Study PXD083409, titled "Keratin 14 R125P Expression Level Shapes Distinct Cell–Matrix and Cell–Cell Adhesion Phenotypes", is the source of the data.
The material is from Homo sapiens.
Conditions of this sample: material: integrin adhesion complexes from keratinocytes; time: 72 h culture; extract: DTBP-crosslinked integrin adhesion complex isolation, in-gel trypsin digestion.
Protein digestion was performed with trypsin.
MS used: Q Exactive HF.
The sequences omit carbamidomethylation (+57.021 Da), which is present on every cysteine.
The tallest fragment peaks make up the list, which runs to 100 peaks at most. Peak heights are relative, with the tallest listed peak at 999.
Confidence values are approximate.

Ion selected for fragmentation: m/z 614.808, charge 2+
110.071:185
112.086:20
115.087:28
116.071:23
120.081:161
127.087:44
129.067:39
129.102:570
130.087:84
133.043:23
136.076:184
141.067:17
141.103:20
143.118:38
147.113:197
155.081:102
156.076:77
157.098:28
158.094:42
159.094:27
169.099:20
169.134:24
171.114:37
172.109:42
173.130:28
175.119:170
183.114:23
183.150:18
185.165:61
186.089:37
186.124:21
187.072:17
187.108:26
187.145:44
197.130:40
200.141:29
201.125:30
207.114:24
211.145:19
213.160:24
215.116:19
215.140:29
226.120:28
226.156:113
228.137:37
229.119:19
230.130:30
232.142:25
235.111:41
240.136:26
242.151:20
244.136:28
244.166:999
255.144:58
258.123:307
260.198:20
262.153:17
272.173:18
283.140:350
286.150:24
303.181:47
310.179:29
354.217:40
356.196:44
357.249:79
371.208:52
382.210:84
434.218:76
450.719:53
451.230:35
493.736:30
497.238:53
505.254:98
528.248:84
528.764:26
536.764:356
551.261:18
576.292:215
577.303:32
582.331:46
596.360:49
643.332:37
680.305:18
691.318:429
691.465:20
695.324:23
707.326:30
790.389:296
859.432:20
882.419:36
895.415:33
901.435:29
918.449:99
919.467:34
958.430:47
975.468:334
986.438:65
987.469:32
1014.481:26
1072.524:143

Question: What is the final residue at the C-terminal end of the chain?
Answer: R = arginine.

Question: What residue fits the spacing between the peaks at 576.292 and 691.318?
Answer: The difference is 115.026, which corresponds to aspartate (D), residue mass 115.027.

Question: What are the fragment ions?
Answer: y1 175.119; y2 232.142; y3 303.181; y4 434.218; y5 505.254; y6 576.292; y7 691.318; y8 790.389; y9 918.449; y10 975.468; y11 1072.524; y11++ 536.764; b2 157.098; y1-NH3 158.094; y2-NH3 215.116; y3-NH3 286.150; y9-H2O++ 450.719; y11-NH3++ 528.248; a2 129.102; a3 226.156; internal-PG-CO 127.087; internal-AG 129.067; internal-PG 155.081; internal-VP-CO 169.134; internal-GQ 186.089; internal-DA 187.072; internal-VP 197.130; internal-QV-CO 200.141; internal-QV 228.137; internal-PGQ 283.140; internal-VPGQ 382.210; internal-PGQVD 497.238; imm. R-NH3 112.086

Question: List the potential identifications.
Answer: GVPGQVDAAMAGR (prob. 99%)